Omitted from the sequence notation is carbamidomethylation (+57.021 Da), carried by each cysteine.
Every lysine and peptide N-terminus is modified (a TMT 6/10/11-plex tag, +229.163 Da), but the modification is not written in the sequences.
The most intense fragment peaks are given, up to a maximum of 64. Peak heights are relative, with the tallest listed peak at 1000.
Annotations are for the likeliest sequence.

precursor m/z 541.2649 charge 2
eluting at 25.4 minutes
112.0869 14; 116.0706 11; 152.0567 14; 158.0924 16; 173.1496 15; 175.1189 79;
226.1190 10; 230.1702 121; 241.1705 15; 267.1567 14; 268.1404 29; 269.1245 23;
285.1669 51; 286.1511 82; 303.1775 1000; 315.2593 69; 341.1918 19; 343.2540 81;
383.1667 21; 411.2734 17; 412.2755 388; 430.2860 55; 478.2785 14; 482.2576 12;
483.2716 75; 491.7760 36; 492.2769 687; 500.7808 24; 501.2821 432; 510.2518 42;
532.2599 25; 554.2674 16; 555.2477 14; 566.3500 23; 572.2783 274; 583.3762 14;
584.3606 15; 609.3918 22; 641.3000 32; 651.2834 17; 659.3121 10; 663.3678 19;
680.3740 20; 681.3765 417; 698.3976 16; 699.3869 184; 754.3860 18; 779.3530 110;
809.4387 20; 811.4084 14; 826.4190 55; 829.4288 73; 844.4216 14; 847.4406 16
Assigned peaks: 175.1189 (y1 +R) | 303.1775 (y2 +Q) | 572.2783 (y5 +PGD) | 343.2540 (b1 +I) | 510.2518 (b2 +S(ph)) | 779.3530 (b5 +PGD) | 158.0924 (y1-NH3) | 285.1669 (y2-H2O) | 286.1511 (y2-NH3) | 554.2674 (y5-H2O) | 555.2477 (y5-NH3) | 641.3000 (y6-H3PO4) | 412.2755 (b2-H3PO4) | 566.3500 (b4-H3PO4) | 681.3765 (b5-H3PO4) | 809.4387 (b6-H3PO4) | 315.2593 (a1) | 482.2576 (a2) | 492.2769 (precursor-H3PO4²⁺) | 532.2599 (precursor-H2O²⁺) | 112.0869 (R-NH3 immonium) | 230.1702 (intact tag)
Leading candidate: IS(ph)PGDQR (confidence 0.99)
Modifications: phosphorylation on S2 | Molecular formula: C39[13C]4H74N12[15N]O17P | Monoisotopic mass: 1080.5168 Da | Mass error: -1.4 ppm | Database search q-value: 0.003 | Organism: Homo sapiens | Order not fixed by the main ion series: P3-D5

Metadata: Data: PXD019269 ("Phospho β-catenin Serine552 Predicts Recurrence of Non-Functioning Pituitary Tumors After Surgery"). Derived from Homo sapiens. The proteins were cleaved with trypsin. Spectra from LTQ Orbitrap, fragmentation method HCD.